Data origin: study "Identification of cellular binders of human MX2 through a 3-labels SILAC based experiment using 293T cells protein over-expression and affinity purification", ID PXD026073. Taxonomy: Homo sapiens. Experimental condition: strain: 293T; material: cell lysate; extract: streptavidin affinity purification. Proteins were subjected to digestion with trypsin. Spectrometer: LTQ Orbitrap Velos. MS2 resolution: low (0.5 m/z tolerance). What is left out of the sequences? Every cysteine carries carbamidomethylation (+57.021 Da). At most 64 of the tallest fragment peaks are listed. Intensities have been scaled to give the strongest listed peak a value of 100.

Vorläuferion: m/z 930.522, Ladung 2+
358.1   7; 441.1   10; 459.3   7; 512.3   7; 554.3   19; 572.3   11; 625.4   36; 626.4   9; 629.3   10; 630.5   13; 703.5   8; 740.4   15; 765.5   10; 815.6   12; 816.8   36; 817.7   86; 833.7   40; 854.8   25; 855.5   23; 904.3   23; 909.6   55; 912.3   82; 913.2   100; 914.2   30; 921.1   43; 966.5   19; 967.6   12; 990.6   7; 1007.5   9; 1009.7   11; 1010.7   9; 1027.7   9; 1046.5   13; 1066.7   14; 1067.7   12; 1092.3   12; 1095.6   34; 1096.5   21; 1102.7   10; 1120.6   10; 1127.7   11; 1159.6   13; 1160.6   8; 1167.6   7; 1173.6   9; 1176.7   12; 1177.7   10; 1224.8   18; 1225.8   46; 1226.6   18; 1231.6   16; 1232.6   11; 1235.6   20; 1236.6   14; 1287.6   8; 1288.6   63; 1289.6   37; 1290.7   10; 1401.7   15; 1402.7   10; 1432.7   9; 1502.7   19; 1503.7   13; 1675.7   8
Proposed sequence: GHYTIGK(+8.01)EIIDLVLDR(+10.01)
Reliability: near certain
Also possible: -
Chemical formula: C71[13C]12H136N16[15N]6O25
Theoretical neutral mass: 1859.0272 Da
Share of listed intensity explained: 42%
Neutral mass: 1859.029 Da
Assignments:
b3 358.1
b4-18 441.1
b4 459.3
y4 512.3
b5-18 554.3
b5 572.3
y5 625.4
y5+i 626.4
b6 629.3
y6 740.4
b7 765.5
y14^2 833.7
precursor-18^2 921.1
y8 966.5
y8+i 967.6
b9-17 990.6
b9 1007.5
y9 1095.6
y9+i 1096.5
b10 1120.6
y10 1231.6
y10+i 1232.6
b11 1235.6
b11+i 1236.6
y11 1288.6
y11+i 1289.6
y12 1401.7
y12+i 1402.7
y13 1502.7
y13+i 1503.7
b15 1675.7